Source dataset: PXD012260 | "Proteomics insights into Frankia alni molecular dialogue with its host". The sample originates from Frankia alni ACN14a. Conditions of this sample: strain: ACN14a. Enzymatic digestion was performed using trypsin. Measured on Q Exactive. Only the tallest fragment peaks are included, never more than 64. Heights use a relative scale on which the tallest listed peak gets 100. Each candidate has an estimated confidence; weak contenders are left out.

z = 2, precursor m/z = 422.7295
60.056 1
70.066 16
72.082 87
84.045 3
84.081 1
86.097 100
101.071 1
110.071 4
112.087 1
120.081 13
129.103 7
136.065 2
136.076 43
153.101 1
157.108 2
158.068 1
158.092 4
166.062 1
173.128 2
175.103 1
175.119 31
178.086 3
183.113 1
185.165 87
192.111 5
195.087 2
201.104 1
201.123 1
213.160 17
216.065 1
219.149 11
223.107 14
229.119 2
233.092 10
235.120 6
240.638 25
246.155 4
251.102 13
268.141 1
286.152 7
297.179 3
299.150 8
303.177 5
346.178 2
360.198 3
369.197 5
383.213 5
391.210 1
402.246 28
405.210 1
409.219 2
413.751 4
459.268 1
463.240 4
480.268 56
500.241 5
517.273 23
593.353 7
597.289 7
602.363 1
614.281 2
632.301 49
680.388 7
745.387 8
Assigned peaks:
175.119 y1 +R
303.177 y2 +Q
402.246 y3 +V
517.273 y4 +D
632.301 y5 +D
745.387 y6 +L
213.160 b2 +VL
157.108 y1-H2O
158.092 y1-NH3
286.152 y2-NH3
185.165 a2
201.123 internal LD-CO
229.119 internal LD
72.082 immonium V
84.045 immonium Q-NH3
86.097 immonium L/I
101.071 immonium Q
112.087 immonium R-NH3
Best match: VLDDVQR
ID confidence: 0.99
Modifications: none
Molecular formula: C35H61N11O13
Monoisotopic mass: 843.4450 Da
Matched intensity: 59%
Backbone bonds with an ion: 6 of 6
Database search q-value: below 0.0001
From protein: CspB (csp, Q0RB22)
Position in protein: 96-102
Precursor neutral mass: 843.444 Da
Apparently also in the isolation window: YSLPHAR, 2+, precursor 422.23. Ions: y2 246.155, b2 251.102, y3 383.213, y4 480.268, y5 593.353, y6 680.388